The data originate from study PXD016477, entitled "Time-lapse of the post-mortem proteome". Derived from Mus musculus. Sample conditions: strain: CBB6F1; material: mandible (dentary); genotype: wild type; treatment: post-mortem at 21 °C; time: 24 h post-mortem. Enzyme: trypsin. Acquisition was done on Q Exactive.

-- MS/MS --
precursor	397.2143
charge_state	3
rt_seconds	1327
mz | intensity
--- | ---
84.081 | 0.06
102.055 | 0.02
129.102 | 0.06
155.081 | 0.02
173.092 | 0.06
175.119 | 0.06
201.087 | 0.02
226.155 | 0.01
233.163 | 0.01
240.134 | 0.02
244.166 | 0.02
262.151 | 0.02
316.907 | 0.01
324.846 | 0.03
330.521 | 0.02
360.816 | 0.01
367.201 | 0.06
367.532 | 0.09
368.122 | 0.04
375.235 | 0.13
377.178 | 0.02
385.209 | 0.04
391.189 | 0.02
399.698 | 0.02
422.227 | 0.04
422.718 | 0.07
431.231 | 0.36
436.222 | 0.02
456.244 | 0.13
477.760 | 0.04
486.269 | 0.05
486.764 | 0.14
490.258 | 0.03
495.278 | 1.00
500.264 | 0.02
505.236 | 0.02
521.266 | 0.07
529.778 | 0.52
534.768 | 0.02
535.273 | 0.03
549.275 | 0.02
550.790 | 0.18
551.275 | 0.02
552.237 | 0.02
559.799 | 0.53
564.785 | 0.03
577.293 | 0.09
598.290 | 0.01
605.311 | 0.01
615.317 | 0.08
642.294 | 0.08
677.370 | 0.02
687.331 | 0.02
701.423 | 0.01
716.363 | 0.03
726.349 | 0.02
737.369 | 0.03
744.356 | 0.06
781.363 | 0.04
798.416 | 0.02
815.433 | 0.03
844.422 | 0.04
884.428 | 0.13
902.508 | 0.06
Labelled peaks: immonium K-NH3 (84.081) | immonium E (102.055) | a2+ (173.092) | y1+ (175.119) | b2+ (201.087) | y2+ (262.151) | y8+++ (330.521) | y6++ (367.201) | y3+ (375.235) | y7-H2O++ (422.227) | y7-NH3++ (422.718) | y7++ (431.231) | y8-H2O++ (486.269) | y8-NH3++ (486.764) | y4+ (490.258) | y8++ (495.278) | y9-H2O++ (550.790) | y9++ (559.799) | y5+ (577.293) | y6-NH3+ (716.363) | y7-NH3+ (844.422)
Peptide call: AEKQRSDLSR
P(correct): 0.99
Lower-ranked matches: none close
Mods: none | Monoisotopic mass: 1188.6211 Da | Precursor error: -0.0 ppm | Matched intensity: 60% | Precursor neutral mass: 1188.621 Da